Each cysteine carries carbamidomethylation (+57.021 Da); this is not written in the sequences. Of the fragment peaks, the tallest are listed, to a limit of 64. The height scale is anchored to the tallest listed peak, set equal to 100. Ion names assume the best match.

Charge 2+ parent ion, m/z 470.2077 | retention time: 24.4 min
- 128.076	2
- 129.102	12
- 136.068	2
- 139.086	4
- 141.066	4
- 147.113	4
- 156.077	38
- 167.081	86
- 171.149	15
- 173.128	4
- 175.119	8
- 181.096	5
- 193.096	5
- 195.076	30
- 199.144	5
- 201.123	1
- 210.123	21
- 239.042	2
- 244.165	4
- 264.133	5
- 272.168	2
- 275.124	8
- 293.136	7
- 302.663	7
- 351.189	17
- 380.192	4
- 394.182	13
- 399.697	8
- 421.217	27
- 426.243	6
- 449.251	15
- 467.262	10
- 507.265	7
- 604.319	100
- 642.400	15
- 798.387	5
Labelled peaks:
- y1 +H, 156.077
- y2 +H, 293.136
- y3 +T, 394.182
- y4 +I, 507.265
- y5 +P, 604.319
- y5++, 302.663
- y6++ +P, 351.189
- b2 +AS(ph), 239.042
- y2-H2O, 275.124
- b2-H3PO4, 141.066
- parent-H3PO4++, 421.217
- internal-PITH, 449.251
Likeliest peptide: AS(ph)PPITHH [confident]
Elemental formula: C38H59N12O14P; Mass error: -0.3 ppm; Matched intensity: 48%; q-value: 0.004; Protein: Forkhead box protein P2 (FOXP2, O15409); Taxon: Homo sapiens; Observed mass: 938.401 Da; Specificity: one end was not made by the enzyme; Residues the ladder does not order: A1-S2

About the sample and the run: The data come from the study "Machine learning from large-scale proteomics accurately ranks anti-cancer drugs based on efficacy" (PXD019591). Taxon: Homo sapiens. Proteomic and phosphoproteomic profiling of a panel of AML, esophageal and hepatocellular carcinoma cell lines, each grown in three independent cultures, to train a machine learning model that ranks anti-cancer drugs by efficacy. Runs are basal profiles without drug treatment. The sample: material: cancer cell line. Proteolytic enzyme: trypsin. Spectra were acquired on Q Exactive Plus.